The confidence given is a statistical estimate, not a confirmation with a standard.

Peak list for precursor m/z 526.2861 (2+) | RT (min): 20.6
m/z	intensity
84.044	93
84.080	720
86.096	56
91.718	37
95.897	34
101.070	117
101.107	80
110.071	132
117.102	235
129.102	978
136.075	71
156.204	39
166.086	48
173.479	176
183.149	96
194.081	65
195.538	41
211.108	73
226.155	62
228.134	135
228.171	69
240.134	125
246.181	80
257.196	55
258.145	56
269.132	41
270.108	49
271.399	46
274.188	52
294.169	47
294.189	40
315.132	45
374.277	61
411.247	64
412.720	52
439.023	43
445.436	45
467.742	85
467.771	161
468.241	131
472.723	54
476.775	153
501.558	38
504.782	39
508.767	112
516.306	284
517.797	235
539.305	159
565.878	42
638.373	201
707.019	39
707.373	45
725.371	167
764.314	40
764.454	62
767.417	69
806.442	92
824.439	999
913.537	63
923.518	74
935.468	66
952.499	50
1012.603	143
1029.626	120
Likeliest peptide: VQGEVQHRV (0.99)
PTMs: none
Theoretical neutral mass: 1050.5570 Da
Error: +0.6 ppm
Share of listed intensity explained: 32%
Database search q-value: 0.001
Organism: Homo sapiens
Precursor neutral mass: 1050.558 Da
Order not fixed by the main ion series: none
Ions assigned: 274.188 [y2] | 411.247 [y3] | 539.305 [y4] | 638.373 [y5] | 767.417 [y6] | 824.439 [y7] | 412.720 [y7(2+)] | 952.499 [y8] | 228.134 [b2] | 467.742 [b8(2+)] | 935.468 [y8-17] | 468.241 [y8-17(2+)] | 211.108 [b2-17] | 315.132 [internal QGE] | 84.044 [E-18 immonium] | 101.070 [Q immonium] | 110.071 [H immonium]

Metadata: Source species: Homo sapiens. Sample details: run type: fraction series; strain: SK-N-MC expressing HLA-A*02:01; material: cells; health: Ewing sarcoma; treatment: interferon gamma; dose: 100 IU/mL; time: 24 h; extract: HLA class I peptides (bb7.2 immunoprecipitation); fraction: 9. The peptides were analyzed without enzymatic digestion. Acquisition details: instrument Orbitrap Fusion, fragmentation HCD.